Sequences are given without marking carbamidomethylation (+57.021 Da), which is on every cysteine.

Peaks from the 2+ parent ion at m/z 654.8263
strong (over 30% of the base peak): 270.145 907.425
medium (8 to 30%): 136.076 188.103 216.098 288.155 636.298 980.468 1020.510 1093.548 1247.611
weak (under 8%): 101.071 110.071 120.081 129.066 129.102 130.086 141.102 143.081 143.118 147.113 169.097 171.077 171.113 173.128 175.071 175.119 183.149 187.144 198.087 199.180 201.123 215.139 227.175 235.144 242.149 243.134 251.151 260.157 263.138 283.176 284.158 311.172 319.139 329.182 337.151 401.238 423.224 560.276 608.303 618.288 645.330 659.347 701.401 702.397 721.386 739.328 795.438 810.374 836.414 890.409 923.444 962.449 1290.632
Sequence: NTLGSDIGQFEK
ID confidence: confident
Competing matches: none in contention
Elemental formula: C56H89N15O21 | Calculated mass: 1307.6357 Da | Precursor mass error: +1.8 ppm | Cleavages seen: 8 of 11 | Residues the ladder does not order: N1-T2, G8-Q9, F10-E11
Peak assignments: 980.468: y9, 216.098: b2, 1093.548: y10, 188.103: a2, 608.303: y5, 129.102: y1-H2O, 198.087: b2-H2O, 120.081: F immonium, 721.386: y6, 147.113: y1, 311.172: b3-H2O, 923.444: y8, 423.224: y3, 329.182: b3, 836.414: y7, 130.086: y1-NH3, 101.071: Q immonium, 962.449: y9-H2O

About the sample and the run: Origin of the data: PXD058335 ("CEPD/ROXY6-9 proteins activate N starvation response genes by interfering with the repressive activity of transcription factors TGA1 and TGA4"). The material is from Arabidopsis thaliana. Sample details: strain: Col-0; material: root; treatment: biotin 150 µM, 1 h; extract: streptavidin pull-down of biotinylated proteins. Peptides were generated by digestion with trypsin. MS used: Q Exactive HF. Fragment peaks have been charge-reduced to 1+ wherever their charge could be determined.